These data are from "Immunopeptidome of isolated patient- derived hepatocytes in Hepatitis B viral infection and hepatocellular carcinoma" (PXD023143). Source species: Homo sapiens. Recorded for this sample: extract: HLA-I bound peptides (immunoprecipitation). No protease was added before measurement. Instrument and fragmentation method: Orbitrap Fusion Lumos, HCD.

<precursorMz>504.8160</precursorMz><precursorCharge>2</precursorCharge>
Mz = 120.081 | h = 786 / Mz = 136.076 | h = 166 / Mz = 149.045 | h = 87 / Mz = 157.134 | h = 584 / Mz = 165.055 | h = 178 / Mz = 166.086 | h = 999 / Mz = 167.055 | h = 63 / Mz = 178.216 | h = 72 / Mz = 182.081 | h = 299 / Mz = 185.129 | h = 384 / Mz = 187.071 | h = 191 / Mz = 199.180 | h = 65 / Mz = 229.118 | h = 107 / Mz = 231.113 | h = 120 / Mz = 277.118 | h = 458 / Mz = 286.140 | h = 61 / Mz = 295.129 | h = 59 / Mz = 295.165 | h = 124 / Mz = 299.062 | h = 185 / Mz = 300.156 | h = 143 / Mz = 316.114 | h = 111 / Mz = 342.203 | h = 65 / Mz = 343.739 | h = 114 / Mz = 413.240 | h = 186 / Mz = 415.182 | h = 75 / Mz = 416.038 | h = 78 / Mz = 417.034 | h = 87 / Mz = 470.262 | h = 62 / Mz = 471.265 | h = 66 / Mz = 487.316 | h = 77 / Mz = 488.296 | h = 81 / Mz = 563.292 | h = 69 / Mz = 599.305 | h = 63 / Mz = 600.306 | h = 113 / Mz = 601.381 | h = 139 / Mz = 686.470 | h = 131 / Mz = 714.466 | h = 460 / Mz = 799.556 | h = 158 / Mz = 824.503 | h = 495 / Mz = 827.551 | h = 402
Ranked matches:
#1 AIFRILLY [0.99]
Modified residues: none | Mass error: +0.7 ppm | Explained intensity: 52% | Cleavages seen: 5 of 7 | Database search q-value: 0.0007 | Taxon: Homo sapiens | Residues the ladder does not order: A1-I2, F3-R4
Identified fragments: 120.081 = F immonium | 157.134 = a2 | 824.503 = y6 | 714.466 = b6 | 827.551 = b7 | 185.129 = b2 | 182.081 = y1 | 136.076 = Y immonium | 799.556 = a7 | 601.381 = b5 | 686.470 = a6 | 295.165 = y2 | 488.296 = b4